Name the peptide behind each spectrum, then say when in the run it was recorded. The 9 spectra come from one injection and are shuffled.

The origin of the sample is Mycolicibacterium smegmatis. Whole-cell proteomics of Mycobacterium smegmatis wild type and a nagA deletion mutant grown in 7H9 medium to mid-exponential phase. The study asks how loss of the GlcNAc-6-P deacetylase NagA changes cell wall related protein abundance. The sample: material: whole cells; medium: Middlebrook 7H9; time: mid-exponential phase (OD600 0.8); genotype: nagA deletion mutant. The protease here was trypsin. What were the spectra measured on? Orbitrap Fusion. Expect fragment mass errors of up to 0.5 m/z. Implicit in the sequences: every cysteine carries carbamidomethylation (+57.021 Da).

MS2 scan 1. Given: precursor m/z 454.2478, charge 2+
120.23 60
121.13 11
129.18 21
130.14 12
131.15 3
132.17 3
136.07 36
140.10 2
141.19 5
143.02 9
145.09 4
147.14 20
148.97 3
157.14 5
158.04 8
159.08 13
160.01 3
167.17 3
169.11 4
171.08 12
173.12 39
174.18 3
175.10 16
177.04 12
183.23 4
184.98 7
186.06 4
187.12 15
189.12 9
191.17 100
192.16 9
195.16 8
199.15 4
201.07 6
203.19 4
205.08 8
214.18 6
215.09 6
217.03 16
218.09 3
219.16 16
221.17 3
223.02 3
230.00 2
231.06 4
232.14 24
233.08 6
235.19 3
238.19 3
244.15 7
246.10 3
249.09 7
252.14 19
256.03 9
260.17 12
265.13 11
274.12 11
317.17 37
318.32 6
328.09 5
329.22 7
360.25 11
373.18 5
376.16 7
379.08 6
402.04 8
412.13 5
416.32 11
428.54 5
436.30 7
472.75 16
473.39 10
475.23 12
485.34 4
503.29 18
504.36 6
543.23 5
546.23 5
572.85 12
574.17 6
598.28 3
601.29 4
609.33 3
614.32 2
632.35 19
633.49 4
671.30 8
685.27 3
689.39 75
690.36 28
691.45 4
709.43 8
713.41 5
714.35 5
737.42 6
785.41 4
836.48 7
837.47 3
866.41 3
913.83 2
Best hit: AFGESVGLK
Confidence in the match: near certain, 99%
Fragment assignments: 147.14 (y1), 260.17 (y2), 317.17 (y3), 416.32 (y4), 503.29 (y5), 252.14 (y5++), 632.35 (y6), 689.39 (y7), 836.48 (y8), 219.16 (b2), 129.18 (y1-H2O), 485.34 (y5-H2O), 614.32 (y6-H2O), 201.07 (b2-H2O), 191.17 (a2), 120.23 (imm(F)), 504.36 (y5 isotope), 633.49 (y6 isotope), 690.36 (y7 isotope), 837.47 (y8 isotope)
Recorded at 37.7 min

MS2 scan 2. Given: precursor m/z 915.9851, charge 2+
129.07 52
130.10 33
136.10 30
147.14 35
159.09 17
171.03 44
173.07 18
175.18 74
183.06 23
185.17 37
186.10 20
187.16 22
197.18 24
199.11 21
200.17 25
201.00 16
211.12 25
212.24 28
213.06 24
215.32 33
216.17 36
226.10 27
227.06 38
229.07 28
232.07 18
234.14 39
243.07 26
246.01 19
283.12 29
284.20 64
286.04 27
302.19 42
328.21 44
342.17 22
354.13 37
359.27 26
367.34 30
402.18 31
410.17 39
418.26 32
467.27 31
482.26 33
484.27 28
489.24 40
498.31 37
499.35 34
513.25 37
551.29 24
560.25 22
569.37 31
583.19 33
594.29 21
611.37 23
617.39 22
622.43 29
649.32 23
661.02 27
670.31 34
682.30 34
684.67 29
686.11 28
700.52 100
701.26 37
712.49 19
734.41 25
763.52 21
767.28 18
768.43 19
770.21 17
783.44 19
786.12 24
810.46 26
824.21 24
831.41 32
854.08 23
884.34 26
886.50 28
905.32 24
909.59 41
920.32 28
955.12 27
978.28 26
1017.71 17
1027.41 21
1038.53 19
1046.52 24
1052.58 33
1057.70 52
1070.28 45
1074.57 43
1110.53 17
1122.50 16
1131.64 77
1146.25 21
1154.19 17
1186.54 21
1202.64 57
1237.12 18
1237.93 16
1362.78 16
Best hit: STLLTLAGGDAMPNAAISK
Confidence in the match: near certain, 99%
Fragment assignments: 147.14 (y1), 234.14 (y2), 418.26 (y4), 489.24 (y5), 831.41 (y8), 1074.57 (y11), 1202.64 (y13), 302.19 (b3), 129.07 (y1-H2O), 171.03 (b2-H2O), 284.20 (b3-H2O), 498.31 (b5-H2O), 611.37 (b6-H2O), 700.52 (y7 or b7), 1131.64 (y12 or b12)
Recorded at 80.8 min

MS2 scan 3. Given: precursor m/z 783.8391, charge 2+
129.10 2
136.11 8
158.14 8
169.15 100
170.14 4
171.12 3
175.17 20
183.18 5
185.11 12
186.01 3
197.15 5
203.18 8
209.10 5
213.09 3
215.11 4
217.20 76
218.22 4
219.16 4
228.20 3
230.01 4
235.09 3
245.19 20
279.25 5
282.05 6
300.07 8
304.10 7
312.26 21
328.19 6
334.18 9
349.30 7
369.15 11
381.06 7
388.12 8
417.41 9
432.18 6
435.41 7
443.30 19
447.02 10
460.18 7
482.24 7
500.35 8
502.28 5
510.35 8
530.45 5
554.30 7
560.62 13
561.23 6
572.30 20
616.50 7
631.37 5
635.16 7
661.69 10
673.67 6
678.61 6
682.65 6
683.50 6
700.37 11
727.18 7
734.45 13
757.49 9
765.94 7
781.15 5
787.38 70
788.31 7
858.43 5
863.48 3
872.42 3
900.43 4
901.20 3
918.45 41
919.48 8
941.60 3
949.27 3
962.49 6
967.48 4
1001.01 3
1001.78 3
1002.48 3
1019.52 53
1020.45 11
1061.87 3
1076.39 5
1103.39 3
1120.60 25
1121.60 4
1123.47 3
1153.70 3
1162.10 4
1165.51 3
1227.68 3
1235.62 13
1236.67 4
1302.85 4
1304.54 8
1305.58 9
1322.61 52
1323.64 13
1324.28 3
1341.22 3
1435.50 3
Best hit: LMSDTTMSQEMHR
Confidence in the match: near certain, 99%
Fragment assignments: 175.17 (y1), 312.26 (y2), 443.30 (y3), 572.30 (y4), 700.37 (y5), 787.38 (y6), 918.45 (y7), 1019.52 (y8), 510.35 (y8++), 1120.60 (y9), 1235.62 (y10), 1322.61 (y11), 661.69 (y11++), 245.19 (b2), 158.14 (y1-NH3), 554.30 (y4-H2O), 900.43 (y7-H2O), 1002.48 (y8-NH3), 1304.54 (y11-H2O), 1305.58 (y11-NH3), 631.37 (b6-H2O), 217.20 (a2), 967.48 (a9), 788.31 (y6 isotope), 919.48 (y7 isotope), 1020.45 (y8 isotope), 1121.60 (y9 isotope), 1236.67 (y10 isotope), 1323.64 (y11 isotope)
Recorded at 32.2 min

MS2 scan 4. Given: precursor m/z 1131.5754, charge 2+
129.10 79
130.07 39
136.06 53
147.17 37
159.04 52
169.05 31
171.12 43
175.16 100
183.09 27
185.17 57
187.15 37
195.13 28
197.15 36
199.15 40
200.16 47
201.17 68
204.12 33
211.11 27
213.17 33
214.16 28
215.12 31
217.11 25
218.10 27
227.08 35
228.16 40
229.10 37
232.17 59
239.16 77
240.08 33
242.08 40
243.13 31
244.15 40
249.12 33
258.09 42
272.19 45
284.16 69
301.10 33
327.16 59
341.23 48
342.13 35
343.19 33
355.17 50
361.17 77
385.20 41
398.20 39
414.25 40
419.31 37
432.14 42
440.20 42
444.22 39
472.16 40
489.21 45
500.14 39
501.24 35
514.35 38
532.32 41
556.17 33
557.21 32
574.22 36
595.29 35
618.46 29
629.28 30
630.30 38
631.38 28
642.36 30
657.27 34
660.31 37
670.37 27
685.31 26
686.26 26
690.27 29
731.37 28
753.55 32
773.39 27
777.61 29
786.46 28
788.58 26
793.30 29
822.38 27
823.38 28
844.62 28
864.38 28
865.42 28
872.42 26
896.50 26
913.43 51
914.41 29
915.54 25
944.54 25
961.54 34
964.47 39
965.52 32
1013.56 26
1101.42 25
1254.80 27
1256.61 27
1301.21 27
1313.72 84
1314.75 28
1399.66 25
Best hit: CAEAGITFVGPSAEVLQLTGNK
Confidence in the match: near certain, 99%
Fragment assignments: 147.17 (y1), 419.31 (y4), 532.32 (y5), 660.31 (y6), 773.39 (y7), 872.42 (y8), 1256.61 (y12), 1313.72 (y13), 232.17 (b2), 361.17 (b3), 432.14 (b4), 489.21 (b5), 129.10 (y1-H2O), 642.36 (y6-H2O), 685.31 (b7-H2O), 686.26 (b7-NH3), 204.12 (a2), 822.38 (a8), 1314.75 (y13 isotope)
Recorded at 97.4 min

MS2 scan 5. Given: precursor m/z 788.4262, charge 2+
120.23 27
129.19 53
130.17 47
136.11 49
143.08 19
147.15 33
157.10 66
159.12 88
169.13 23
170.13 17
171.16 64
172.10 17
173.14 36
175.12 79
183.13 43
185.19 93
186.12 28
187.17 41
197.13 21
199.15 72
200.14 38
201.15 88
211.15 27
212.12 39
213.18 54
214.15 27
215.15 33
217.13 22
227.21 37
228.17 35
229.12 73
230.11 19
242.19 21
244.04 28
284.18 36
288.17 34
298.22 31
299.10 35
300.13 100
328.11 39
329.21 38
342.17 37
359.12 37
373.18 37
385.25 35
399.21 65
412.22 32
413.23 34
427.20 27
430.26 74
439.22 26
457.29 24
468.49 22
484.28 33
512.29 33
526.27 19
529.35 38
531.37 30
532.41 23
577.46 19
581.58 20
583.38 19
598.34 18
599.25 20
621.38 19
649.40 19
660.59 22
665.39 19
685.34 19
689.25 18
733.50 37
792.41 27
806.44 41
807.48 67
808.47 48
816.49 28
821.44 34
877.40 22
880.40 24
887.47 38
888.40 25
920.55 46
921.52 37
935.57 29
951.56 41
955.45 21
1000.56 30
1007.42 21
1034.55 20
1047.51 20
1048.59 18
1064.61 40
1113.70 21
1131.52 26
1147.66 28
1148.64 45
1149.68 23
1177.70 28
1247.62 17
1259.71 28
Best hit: ADLVLLAM[Oxidation]GFVGPEK
Confidence in the match: near certain, 99%
Fragment assignments: 147.15 (y1), 373.18 (y3), 430.26 (y4), 529.35 (y5), 733.50 (y7), 880.40 (y8), 951.56 (y9), 1064.61 (y10), 1177.70 (y11), 187.17 (b2), 300.13 (b3), 399.21 (b4), 512.29 (b5), 1047.51 (b10), 129.19 (y1-H2O), 1259.71 (y12-NH3), 169.13 (b2-H2O), 159.12 (a2), 120.23 (imm(F))
Recorded at 99.9 min

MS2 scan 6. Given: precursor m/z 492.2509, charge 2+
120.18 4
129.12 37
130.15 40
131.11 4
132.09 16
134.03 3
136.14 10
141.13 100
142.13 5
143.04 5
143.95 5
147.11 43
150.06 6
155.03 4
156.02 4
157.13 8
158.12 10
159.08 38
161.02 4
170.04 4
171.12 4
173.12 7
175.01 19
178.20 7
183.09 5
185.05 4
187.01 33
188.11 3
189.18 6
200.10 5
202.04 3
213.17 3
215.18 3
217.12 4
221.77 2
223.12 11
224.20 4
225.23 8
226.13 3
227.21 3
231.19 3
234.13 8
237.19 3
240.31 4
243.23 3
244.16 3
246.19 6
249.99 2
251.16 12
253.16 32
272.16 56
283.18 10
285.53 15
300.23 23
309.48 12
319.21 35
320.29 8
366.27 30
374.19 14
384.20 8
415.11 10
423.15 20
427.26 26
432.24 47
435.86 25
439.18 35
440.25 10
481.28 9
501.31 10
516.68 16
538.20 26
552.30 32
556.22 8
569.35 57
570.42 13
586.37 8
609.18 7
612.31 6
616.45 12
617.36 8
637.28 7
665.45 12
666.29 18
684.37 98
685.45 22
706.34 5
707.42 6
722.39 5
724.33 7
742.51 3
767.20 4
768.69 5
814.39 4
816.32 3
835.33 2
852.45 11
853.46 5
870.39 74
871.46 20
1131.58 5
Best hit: LWDHIGDK
Confidence in the match: near certain, 99%
Fragment assignments: 147.11 (y1), 319.21 (y3), 432.24 (y4), 569.35 (y5), 684.37 (y6), 870.39 (y7), 435.86 (y7++), 300.23 (b2), 415.11 (b3), 552.30 (b4), 665.45 (b5), 722.39 (b6), 129.12 (y1-H2O), 130.15 (y1-NH3), 244.16 (y2-H2O), 852.45 (y7-H2O), 283.18 (b2-NH3), 272.16 (a2), 159.08 (imm(W)), 570.42 (y5 isotope), 685.45 (y6 isotope), 871.46 (y7 isotope)
Recorded at 32.7 min

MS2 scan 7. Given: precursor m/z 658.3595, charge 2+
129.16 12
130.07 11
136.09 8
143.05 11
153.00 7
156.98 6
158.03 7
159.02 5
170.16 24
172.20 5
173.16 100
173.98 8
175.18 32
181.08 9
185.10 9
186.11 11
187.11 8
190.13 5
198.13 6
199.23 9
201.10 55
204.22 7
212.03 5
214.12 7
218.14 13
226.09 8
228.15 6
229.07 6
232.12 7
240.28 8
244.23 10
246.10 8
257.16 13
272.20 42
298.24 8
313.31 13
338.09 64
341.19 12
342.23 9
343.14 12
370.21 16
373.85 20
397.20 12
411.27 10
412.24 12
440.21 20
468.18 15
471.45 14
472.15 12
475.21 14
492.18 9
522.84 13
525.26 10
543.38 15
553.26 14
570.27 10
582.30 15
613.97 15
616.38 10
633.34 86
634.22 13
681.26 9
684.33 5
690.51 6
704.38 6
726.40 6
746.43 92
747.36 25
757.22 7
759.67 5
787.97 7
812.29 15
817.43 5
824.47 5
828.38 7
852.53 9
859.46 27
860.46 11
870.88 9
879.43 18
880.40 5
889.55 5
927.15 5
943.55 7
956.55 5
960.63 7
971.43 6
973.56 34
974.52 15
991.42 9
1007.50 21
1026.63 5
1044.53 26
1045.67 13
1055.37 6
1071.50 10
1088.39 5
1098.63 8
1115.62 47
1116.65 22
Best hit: SIAANIIGTHYR
Confidence in the match: near certain, 99%
Fragment assignments: 175.18 (y1), 338.09 (y2), 475.21 (y3), 633.34 (y5), 746.43 (y6), 373.85 (y6++), 859.46 (y7), 973.56 (y8), 1044.53 (y9), 522.84 (y9++), 1115.62 (y10), 201.10 (b2), 272.20 (b3), 343.14 (b4), 570.27 (b6), 158.03 (y1-NH3), 956.55 (y8-NH3), 1026.63 (y9-H2O), 1098.63 (y10-NH3), 440.21 (b5-NH3), 553.26 (b6-NH3), 824.47 (b9-NH3), 960.63 (b10-H2O), 173.16 (a2), 244.23 (a3), 136.09 (imm(Y)), 634.22 (y5 isotope), 747.36 (y6 isotope), 860.46 (y7 isotope), 974.52 (y8 isotope), 1045.67 (y9 isotope), 1116.65 (y10 isotope)
Recorded at 41.4 min

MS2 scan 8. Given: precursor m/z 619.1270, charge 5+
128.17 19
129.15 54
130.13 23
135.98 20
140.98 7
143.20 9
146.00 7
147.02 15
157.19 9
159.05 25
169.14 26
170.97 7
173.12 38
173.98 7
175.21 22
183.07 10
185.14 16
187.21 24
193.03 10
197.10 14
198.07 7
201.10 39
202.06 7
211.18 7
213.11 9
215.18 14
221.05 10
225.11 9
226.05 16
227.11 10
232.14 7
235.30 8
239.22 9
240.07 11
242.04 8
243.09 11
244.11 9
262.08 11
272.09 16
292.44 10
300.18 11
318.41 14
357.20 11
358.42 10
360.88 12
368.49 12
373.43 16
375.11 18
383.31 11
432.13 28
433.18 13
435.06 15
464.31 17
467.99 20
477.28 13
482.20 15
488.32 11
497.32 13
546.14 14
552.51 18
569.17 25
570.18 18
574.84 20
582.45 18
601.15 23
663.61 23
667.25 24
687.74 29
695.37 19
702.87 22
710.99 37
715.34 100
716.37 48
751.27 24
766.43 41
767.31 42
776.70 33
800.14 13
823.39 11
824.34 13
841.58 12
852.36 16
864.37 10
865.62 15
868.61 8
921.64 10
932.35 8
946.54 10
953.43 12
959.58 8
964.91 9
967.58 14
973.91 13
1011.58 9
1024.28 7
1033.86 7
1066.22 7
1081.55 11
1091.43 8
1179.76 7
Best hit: VTIEHDAPVALGDKLEIISHTHPPGTTDK
Confidence in the match: near certain, 99%
Fragment assignments: 147.02 (y1), 262.08 (y2), 464.31 (y4), 715.34 (y7), 852.36 (y8), 953.43 (y9), 767.31 (y14++), 823.39 (y15++), 710.99 (y20+++), 201.10 (b2), 695.37 (b6), 766.43 (b7), 129.15 (y1-H2O), 183.07 (b2-H2O), 173.12 (a2), 716.37 (y7 isotope)
Recorded at 58.2 min

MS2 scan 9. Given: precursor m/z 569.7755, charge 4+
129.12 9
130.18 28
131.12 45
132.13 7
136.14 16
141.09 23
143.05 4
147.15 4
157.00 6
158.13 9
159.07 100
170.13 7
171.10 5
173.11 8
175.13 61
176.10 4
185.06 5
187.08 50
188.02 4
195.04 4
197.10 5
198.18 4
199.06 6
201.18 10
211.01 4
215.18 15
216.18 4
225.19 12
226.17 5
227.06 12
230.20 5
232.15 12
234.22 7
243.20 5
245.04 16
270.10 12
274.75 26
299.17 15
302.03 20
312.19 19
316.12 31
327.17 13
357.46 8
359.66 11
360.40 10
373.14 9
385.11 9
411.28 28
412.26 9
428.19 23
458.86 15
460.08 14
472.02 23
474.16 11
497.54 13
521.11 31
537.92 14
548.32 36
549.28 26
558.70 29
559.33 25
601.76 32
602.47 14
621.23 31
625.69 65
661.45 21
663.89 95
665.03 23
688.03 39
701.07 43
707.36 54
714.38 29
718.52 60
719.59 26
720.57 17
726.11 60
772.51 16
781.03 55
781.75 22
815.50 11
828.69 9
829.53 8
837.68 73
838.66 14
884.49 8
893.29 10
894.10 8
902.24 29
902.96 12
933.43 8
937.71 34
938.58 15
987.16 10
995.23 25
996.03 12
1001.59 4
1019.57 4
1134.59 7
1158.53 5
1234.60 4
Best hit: TGEDAELADRFESHGLHVHR
Confidence in the match: near certain, 99%
Fragment assignments: 175.13 (y1), 312.19 (y2), 411.28 (y3), 548.32 (y4), 274.75 (y4++), 661.45 (y5), 718.52 (y6), 472.02 (y8++), 688.03 (y11++), 497.54 (y12+++), 781.03 (y13++), 837.68 (y14++), 601.76 (y15+++), 937.71 (y16++), 625.69 (y16+++), 995.23 (y17++), 663.89 (y17+++), 726.11 (y19+++), 159.07 (b2), 474.16 (b5), 933.43 (b17++), 158.13 (y1-NH3), 141.09 (b2-H2O), 270.10 (b3-H2O), 385.11 (b4-H2O), 131.12 (a2), 902.24 (y15++ or b9), 412.26 (y3 isotope), 719.59 (y6 isotope)
Recorded at 35.9 min